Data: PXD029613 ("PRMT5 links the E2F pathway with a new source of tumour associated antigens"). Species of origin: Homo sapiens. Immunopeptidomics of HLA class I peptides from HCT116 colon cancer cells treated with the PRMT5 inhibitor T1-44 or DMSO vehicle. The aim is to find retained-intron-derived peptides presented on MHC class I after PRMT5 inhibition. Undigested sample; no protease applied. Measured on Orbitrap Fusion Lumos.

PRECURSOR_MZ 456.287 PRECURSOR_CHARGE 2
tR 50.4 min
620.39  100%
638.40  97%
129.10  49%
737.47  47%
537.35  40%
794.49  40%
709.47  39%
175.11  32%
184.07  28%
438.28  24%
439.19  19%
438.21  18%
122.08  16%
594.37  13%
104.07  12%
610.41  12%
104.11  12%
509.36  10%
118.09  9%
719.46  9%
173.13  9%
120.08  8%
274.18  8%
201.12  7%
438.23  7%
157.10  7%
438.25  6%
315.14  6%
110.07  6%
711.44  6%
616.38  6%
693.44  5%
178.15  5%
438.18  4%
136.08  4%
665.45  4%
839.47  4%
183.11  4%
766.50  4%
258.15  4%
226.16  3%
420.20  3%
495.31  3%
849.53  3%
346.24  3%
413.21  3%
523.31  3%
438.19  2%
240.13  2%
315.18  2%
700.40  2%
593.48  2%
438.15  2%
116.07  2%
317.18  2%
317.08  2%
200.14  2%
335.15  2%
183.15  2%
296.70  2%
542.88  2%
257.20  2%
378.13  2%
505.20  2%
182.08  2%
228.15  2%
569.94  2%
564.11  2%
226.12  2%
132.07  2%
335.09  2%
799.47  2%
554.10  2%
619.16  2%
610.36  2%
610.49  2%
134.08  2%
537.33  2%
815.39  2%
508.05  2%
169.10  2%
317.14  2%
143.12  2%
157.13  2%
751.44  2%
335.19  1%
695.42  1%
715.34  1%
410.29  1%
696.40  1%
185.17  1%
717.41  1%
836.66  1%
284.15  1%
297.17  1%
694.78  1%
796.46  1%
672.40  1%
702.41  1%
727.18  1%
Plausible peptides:
- RAPIVTVGV: very strong, 99%
Monoisotopic mass: 910.5600 Da; Matched intensity: 60%; Backbone bonds with an ion: 6 of 8; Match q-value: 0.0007; Protein match: Condensin complex subunit 3 (NCAPG, Q9BPX3); Position in protein: 470-478; Protein's organism: Homo sapiens; Neutral mass: 910.559 Da; Residues the ladder does not order: R1-A2, P3-I4
Matched peaks:
- 118.09: y1
- 175.11: y2
- 274.18: y3
- 228.15: b2
- 438.28: b4
- 537.35: b5
- 638.40: b6
- 737.47: b7
- 794.49: b8
- 157.10: y2-H2O
- 620.39: b6-H2O
- 719.46: b7-H2O
- 410.29: a4
- 509.36: a5
- 610.41: a6
- 709.47: a7
- 766.50: a8
- 169.10: internal AP
- 173.13: internal VT-CO
- 183.11: internal VT-H2O
- 201.12: internal VT
- 240.13: internal TVG-H2O
- 258.15: internal TVG